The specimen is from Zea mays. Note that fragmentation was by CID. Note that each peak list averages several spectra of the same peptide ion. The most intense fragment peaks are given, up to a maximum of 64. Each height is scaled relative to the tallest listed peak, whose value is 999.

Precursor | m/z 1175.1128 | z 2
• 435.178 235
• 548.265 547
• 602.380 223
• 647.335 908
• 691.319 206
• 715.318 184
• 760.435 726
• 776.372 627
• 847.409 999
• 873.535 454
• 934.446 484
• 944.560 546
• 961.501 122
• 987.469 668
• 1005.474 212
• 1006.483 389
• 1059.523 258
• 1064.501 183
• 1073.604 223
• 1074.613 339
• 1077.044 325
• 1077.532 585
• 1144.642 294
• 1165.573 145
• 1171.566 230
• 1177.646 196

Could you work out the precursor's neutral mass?
Multiplying (m/z − 1.00728) by 2 gives a neutral mass of 2348.211 Da.

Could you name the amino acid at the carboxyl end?
Residue: lysine (K).

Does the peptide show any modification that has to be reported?
No.

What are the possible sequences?
GVDYLVEASAAEAEAISATLAAVK
Posterior probability: 0.99

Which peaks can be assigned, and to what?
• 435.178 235 b(4)
• 548.265 547 b(5)
• 602.380 223 y(6)
• 647.335 908 b(6)
• 691.319 206 unknown
• 715.318 184 unknown
• 760.435 726 y(8)
• 776.372 627 b(7)
• 847.409 999 b(8)
• 873.535 454 y(9)
• 934.446 484 b(9)
• 944.560 546 y(10)
• 961.501 122 unknown
• 987.469 668 b(10)-H2O
• 1005.474 212 b(10)
• 1006.483 389 unknown
• 1059.523 258 unknown
• 1064.501 183 unknown
• 1073.604 223 y(11)
• 1074.613 339 unknown
• 1077.044 325 unknown
• 1077.532 585 unknown
• 1144.642 294 y(12)
• 1165.573 145 unknown
• 1171.566 230 unknown
• 1177.646 196 unknown

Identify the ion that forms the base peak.
The ion b(8) gives the peak at m/z 847.409; it corresponds to the first 8 residues (GVDYLVEA), charge 1+.

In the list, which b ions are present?
b4, b5, b6, b7, b8, b9 and b10.

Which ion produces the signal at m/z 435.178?
That's b(4) at m/z 435.178, in other words the first 4 residues (GVDY), charge 1+.

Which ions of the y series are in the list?
y6, y8, y9, y10, y11 and y12.